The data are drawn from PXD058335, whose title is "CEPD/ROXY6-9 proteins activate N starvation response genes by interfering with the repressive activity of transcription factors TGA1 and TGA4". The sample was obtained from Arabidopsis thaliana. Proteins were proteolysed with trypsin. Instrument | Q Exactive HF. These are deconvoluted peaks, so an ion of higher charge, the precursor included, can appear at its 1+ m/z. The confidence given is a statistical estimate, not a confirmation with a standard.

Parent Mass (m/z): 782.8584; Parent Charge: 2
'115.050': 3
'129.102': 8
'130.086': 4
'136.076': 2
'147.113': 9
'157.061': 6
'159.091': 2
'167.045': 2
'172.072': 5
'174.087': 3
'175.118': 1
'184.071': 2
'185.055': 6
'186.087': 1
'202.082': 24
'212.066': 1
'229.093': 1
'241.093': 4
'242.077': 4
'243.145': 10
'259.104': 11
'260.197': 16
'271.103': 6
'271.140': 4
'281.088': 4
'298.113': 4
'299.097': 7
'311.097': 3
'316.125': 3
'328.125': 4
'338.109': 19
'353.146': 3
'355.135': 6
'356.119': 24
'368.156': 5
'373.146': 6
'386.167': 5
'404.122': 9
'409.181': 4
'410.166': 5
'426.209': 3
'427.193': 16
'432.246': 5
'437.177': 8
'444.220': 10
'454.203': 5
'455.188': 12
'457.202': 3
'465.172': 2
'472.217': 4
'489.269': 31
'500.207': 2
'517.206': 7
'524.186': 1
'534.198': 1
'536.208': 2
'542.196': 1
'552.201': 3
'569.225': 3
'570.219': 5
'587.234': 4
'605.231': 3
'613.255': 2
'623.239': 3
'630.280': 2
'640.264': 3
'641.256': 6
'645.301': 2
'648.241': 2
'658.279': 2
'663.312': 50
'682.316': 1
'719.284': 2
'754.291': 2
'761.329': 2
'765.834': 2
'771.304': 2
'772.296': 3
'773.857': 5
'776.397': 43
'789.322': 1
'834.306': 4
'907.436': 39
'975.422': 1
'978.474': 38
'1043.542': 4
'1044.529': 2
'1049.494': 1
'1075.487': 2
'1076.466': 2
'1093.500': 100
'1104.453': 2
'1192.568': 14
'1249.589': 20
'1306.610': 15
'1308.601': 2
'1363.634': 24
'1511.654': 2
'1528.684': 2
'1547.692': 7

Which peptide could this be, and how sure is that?
SNGGGVDAMLC[Propionamide]GGDIK - 0.90

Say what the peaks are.
147.113 (y1), 260.197 (y2), 432.246 (y4), 489.269 (y5), 663.312 (y6), 776.397 (y7), 907.436 (y8), 978.474 (y9), 1093.500 (y10), 1192.568 (y11), 1249.589 (y12), 1306.610 (y13), 1363.634 (y14), 682.316 (y14^2+), 202.082 (b2), 259.104 (b3), 316.125 (b4), 373.146 (b5), 472.217 (b6), 658.279 (b8), 789.322 (b9), 129.102 (y1-H2O), 130.086 (y1-NH3), 645.301 (y6-H2O), 1075.487 (y10-H2O), 184.071 (b2-H2O), 185.055 (b2-NH3), 241.093 (b3-H2O), 242.077 (b3-NH3), 298.113 (b4-H2O), 299.097 (b4-NH3), 355.135 (b5-H2O), 356.119 (b5-NH3), 454.203 (b6-H2O), 455.188 (b6-NH3), 570.219 (b7-NH3), 640.264 (b8-H2O), 641.256 (b8-NH3), 771.304 (b9-H2O), 772.296 (b9-NH3), 174.087 (a2), 444.220 (a6), 630.280 (a8), 761.329 (a9), 773.857 (p-H2O^2+), 115.050 (int(GG)), 172.072 (int(NG)), 229.093 (int(NGG)), 271.140 (int(GGGV)), 404.122 (int(C[Propionamide]GGD))

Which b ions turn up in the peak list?
b2, b3, b4, b5, b6, b8 and b9.

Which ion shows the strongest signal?
m/z 1093.500 = y10; the last 10 residues (DAMLCGGDIK), charge 1+.

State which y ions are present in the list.
y1, y2, y4, y5, y6, y7, y8, y9, y10, y11, y12, y13 and y14.